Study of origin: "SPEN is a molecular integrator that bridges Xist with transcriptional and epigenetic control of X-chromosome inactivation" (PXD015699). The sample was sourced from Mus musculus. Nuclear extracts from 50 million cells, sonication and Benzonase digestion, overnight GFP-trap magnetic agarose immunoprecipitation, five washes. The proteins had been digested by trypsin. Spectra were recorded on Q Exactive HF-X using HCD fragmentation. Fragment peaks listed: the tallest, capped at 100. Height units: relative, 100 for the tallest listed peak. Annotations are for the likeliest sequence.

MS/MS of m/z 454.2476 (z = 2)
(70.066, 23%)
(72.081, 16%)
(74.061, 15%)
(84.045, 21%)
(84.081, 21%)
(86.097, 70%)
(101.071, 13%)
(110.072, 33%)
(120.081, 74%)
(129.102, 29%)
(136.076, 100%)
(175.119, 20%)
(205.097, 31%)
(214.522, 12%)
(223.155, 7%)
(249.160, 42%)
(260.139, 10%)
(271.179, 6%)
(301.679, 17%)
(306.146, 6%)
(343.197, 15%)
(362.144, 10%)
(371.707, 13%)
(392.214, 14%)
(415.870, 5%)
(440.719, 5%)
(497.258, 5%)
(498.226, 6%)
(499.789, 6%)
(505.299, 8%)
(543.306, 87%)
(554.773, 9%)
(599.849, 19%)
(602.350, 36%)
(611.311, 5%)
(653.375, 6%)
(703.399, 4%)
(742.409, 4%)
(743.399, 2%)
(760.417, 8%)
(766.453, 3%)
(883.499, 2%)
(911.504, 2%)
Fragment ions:
392.214 y4
505.299 y5 +L
602.350 y6 +P
301.679 y6^2
703.399 y7 +T
760.417 y8 +G
205.097 b2 +FG
306.146 b3 +T
129.102 y1-H2O
343.197 y7-H2O^2
742.409 y8-H2O
743.399 y8-NH3
371.707 y8-H2O^2
70.066 Imm-P
74.061 Imm-T
84.081 Imm-K-NH3
86.097 Imm-L/I
120.081 Imm-F
Putative peptide: FGTPLSASK (very strong, 99%)
PTMs: none; Share of listed intensity explained: 47%; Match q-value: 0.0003; Protein match: Disks large-associated protein 5 (Dlgap5, Q8K4R9); Protein positions: 615-623; Precursor neutral mass: 906.481 Da; Order not shown by the fragments: S6-K9